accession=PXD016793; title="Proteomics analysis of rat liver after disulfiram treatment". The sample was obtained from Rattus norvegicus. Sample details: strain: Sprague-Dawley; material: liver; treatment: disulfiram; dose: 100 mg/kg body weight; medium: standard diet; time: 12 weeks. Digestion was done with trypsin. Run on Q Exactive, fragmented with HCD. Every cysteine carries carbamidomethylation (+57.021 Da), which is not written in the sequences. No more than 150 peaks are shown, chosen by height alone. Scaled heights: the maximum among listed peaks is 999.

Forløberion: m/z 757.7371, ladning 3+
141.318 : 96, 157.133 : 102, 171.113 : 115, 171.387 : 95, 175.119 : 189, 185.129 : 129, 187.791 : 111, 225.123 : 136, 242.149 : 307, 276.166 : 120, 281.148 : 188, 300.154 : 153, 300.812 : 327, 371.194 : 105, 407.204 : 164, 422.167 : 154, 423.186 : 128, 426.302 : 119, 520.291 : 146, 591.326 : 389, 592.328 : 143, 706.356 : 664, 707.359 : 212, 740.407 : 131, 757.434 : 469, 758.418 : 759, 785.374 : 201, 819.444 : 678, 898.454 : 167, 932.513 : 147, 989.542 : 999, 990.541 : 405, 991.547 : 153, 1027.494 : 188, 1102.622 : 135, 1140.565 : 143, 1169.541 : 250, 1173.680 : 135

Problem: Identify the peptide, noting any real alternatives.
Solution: LQELDGELEAALGLLDAIMTR
Conf.: 99%

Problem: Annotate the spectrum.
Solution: 175.119 y1 +R; 276.166 y2 +T; 407.204 y3 +M; 520.291 y4 +I; 591.326 y5 +A; 706.356 y6 +D; 819.444 y7 +L; 932.513 y8 +L; 989.542 y9 +G; 1102.622 y10 +L; 1173.680 y11 +A; 242.149 b2 +LQ; 371.194 b3 +E; 785.374 b7; 898.454 b8 +L; 1027.494 b9 +E; 225.123 b2-NH3; 157.133 AL-CO internal; 171.113 LG internal; 185.129 AL internal; 300.154 GEL internal; 592.328 y5 isotope; 707.359 y6 isotope; 990.541 y9 isotope; 991.547 y9 2nd isotope

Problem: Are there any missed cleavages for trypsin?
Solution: None were missed.

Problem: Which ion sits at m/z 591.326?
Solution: m/z 591.326 is due to y5, that is, the last 5 residues (AIMTR), charge 1+.

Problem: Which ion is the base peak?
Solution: The ion observed at m/z 989.542 is y9. It represents the last 9 residues (GLLDAIMTR), charge 1+.